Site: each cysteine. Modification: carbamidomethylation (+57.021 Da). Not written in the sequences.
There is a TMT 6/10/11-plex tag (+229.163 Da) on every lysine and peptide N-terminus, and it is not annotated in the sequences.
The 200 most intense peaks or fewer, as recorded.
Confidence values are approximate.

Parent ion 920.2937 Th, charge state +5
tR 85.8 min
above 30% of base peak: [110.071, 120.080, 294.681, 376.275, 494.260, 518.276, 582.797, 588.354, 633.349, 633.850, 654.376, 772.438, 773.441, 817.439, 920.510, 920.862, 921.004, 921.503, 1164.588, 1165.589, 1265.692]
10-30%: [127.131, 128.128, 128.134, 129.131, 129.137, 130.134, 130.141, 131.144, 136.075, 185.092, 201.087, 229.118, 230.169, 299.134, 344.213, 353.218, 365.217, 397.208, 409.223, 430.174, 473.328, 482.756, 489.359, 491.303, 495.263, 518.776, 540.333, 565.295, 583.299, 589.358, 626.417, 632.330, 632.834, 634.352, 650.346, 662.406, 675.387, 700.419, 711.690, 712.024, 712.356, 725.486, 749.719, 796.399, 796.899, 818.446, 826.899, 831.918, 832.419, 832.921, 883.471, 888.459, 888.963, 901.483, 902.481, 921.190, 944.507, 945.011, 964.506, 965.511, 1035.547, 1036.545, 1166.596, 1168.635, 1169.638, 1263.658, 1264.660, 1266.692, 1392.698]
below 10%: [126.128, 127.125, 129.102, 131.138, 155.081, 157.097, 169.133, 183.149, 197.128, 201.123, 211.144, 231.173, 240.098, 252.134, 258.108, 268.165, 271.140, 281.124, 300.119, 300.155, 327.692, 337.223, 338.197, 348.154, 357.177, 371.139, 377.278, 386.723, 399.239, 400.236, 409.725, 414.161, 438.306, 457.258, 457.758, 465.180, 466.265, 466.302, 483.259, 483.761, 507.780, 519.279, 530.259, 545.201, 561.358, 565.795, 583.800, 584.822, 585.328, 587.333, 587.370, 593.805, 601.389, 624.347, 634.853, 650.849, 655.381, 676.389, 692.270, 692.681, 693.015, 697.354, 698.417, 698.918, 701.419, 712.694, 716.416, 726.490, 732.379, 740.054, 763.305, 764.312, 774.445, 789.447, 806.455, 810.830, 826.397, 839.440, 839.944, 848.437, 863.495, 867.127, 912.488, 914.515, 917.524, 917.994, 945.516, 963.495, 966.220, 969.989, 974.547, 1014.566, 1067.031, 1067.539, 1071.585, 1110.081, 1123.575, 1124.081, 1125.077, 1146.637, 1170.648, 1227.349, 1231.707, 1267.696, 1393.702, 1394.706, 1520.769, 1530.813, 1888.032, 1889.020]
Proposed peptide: AFITHGGTNGIYEAIYHGIPVVGIPLFGDQYDNIVHLK
Probability correct: 0.90
Modified residues: only the fixed ones
Calculated mass: 4596.4575 Da
Precursor error: -5.5 ppm
Bond coverage: 12 of 37
Source protein: UDP-glucuronosyltransferase (Ugt2b34, Q8K154)
Residues: 373-410
Observed mass: 4596.432 Da
Residues the ladder does not order: A1-I3, N9-I24, P25-L26, G28-I34
Marked peaks: 110.071 imm H, 120.080 imm F, 126.128 reporter ion, 127.125 reporter ion, 127.131 reporter ion, 128.128 reporter ion, 128.134 reporter ion, 129.131 reporter ion, 129.137 reporter ion, 130.134 reporter ion, 130.141 reporter ion, 131.138 reporter ion, 131.144 reporter ion, 136.075 imm Y, 230.169 tag ion, 231.173 tag ion isotope, 376.275 y1, 377.278 y1 isotope, 400.236 b5++, 457.258 b7++, 457.758 b7++ isotope, 489.359 y2, 507.780 b8++, 561.358 b3, 626.417 y3, 662.406 b4, 725.486 y4, 726.490 y4 isotope, 839.440 y12++, 839.944 y12++ isotope, 944.507 y14++, 945.011 y14++ isotope, 945.516 y14++ 2nd isotope, 1168.635 y19-NH3++, 1530.813 y11
Likely interfering peptide: NPVNYFAEVEQMAFDPSNMPPGIEPSPDK, 4+, precursor 920.45. Ions: 491.303 y2, 540.333 b3, 588.354 y3, 654.376 b4, 675.387 y4, 772.438 y5, 817.439 b5, 901.483 y6, 964.506 b6, 1014.566 y7, 1035.547 b7, 1071.585 y8, 1164.588 b8, 1263.658 b9, 1265.692 y10, 1392.698 b10

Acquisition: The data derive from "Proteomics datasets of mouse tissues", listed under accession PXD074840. Organism of origin: Mus musculus. Sample details: strain: C57BL/6N; sex: male and female mixed in TMT set. Cleavage enzyme: trypsin. Instrument: Orbitrap Exploris 240; fragmentation: HCD.